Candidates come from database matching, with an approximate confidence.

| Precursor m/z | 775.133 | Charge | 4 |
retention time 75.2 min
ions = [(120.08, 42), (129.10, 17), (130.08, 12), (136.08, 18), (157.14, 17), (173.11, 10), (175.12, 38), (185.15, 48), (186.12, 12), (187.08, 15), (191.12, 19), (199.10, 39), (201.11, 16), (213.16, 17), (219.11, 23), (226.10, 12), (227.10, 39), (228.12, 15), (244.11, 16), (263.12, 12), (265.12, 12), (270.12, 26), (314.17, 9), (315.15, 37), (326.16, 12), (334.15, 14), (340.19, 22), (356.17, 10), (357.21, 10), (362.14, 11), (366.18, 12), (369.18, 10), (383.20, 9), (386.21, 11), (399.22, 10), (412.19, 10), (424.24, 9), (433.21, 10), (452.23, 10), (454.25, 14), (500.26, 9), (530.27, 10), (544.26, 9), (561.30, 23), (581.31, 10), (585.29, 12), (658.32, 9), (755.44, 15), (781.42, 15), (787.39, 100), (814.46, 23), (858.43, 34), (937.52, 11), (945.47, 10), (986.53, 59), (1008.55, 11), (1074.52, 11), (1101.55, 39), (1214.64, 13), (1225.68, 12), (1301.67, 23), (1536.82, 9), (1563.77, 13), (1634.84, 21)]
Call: VLADTYPELNEAFAFDSIDKAPEEKER 90%
Intensity explained: 38% | Cleavages seen: 11 of 26 | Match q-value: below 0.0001 | Observed mass: 3096.503 Da
Explained peaks: 175.12 = y1 | 561.30 = y4 | 787.39 = y6 | 858.43 = y7 | 986.53 = y8 | 1101.55 = y9 | 1214.64 = y10 | 1301.67 = y11 | 1563.77 = y13 | 213.16 = b2 | 399.22 = b4 | 340.19 = internal PEL | 366.18 = internal FAF | 120.08 = immonium F | 136.08 = immonium Y

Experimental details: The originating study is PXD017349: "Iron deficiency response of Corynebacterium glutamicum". The material is from Corynebacterium glutamicum ATCC 13032. Conditions of this sample: strain: ATCC 13032; genotype: wild type; material: cells; medium: glucose minimal medium; time: late exponential phase; treatment: regular iron; dose: 36 µM iron. The digestion used trypsin. Spectra from TripleTOF 6600.